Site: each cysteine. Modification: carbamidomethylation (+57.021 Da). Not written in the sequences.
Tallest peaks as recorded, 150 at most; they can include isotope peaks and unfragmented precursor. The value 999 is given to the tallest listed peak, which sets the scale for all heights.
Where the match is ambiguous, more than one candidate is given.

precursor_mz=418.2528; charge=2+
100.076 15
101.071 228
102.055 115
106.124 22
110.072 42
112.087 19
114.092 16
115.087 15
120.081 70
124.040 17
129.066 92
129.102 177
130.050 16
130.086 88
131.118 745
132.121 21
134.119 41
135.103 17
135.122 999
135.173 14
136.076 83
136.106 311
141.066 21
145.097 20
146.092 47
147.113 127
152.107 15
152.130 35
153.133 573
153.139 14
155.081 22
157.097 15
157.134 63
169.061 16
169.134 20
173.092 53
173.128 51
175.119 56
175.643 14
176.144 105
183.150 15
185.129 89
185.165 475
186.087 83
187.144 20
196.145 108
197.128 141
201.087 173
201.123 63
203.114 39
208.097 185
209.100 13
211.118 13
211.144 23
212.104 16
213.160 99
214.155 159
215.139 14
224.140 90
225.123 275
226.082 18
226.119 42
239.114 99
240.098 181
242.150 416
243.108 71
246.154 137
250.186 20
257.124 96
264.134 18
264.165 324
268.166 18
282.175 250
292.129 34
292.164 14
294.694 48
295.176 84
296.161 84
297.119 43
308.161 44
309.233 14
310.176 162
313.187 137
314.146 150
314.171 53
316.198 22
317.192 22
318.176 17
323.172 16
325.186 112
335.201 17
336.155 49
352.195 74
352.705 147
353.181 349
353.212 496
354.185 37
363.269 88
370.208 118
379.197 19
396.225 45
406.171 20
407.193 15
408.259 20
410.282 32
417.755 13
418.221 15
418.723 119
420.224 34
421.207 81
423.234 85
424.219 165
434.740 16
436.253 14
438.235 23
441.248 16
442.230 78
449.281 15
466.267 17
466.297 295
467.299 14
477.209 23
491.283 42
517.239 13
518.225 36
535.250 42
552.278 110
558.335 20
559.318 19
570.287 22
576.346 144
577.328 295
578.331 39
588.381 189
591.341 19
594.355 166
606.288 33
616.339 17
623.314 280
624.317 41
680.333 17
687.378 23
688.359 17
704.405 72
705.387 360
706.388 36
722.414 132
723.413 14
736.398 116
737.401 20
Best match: LQQLAEK(+6) (confidence 0.99)
Chemical formula: C30[13C]6H64N10O12; Calculated mass: 834.4906 Da; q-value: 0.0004; Residues whose order the peaks leave open: none
Assigned peaks: 153.133 is y_1; 282.175 is y_2; 353.212 is y_3; 466.297 is y_4; 594.355 is y_5; 722.414 is y_6; 242.150 is b_2; 370.208 is b_3; 135.122 is y_1-H2O; 136.106 is y_1-NH3; 264.165 is y_2-H2O; 335.201 is y_3-H2O; 576.346 is y_5-H2O; 577.328 is y_5-NH3; 704.405 is y_6-H2O; 705.387 is y_6-NH3; 352.705 is y_6-H2O++; 224.140 is b_2-H2O; 225.123 is b_2-NH3; 352.195 is b_3-H2O; 353.181 is b_3-NH3; 466.267 is b_4-NH3; 214.155 is a_2; 296.161 is internal LAE-H2O; 313.187 is internal QLA; 314.171 is internal LAE; 441.248 is internal QQLA; 442.230 is internal QLAE; 101.071 is imm(Q); 102.055 is imm(E); 354.185 is b_3-NH3 isotope; 467.299 is y_4 isotope; 578.331 is y_5-NH3 isotope; 706.388 is y_6-NH3 isotope; 723.413 is y_6 isotope

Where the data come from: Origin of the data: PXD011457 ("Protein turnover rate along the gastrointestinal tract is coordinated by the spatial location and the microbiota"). The sample under study is from Mus musculus. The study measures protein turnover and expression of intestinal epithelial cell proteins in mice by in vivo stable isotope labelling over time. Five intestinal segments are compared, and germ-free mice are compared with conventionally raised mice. Experimental condition: treatment: germ-free. Protein cleavage by trypsin. Fragmentation method: HCD.